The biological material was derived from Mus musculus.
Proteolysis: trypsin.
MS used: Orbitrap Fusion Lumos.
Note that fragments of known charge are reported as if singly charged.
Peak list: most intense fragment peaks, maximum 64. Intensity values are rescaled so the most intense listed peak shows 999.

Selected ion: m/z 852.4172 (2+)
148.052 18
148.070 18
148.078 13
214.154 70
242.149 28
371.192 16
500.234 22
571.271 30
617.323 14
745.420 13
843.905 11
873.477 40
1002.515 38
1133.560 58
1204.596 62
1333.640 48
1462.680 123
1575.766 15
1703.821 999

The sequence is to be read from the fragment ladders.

A precursor at m/z 852.4172 with charge 2+ means a neutral mass of 1702.820 Da.

y series | from C-terminus | start H2O + H+ (19.018):
y ion 617.323: +598.305 = a gap, left open
y ion 745.420: +128.097 = K
y ion 873.477: +128.057 = Q
y ion 1002.515: +129.038 = E
y ion 1133.560: +131.045 = M
y ion 1204.596: +71.036 = A
y ion 1333.640: +129.044 = E
y ion 1462.680: +129.040 = E
y ion 1575.766: +113.086 = L/I
Gap between the last y ion and the whole peptide (MH+): 128.06 = A with the terminal +57.02

The b ladder begins at 1.007 (a proton) and is read from the N-terminus:
b2 242.149: +241.142 = a mass that would fit L/I + Q
b3 371.192: +129.043 = E
b4 500.234: +129.042 = E
b5 571.271: +71.037 = A

Result: (+57.02)-ALEEAMEQK{598.305}, incomplete where a mass is shown. Leu and Ile weigh the same, so both are written L.

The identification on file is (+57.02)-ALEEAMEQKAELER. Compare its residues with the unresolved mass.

- AELER: calculated 598.307, observed 598.305
Its calculated mass is 1702.820 Da, and the precursor gives 1702.820.

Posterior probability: 0.85
Annotation: 617.323 is y5; 745.420 is y6; 873.477 is y7; 1002.515 is y8; 1133.560 is y9; 1204.596 is y10; 1333.640 is y11; 1462.680 is y12; 1575.766 is y13; 242.149 is b2; 371.192 is b3; 500.234 is b4; 571.271 is b5; 214.154 is a2; 843.905 is p-17^2; 1703.821 is p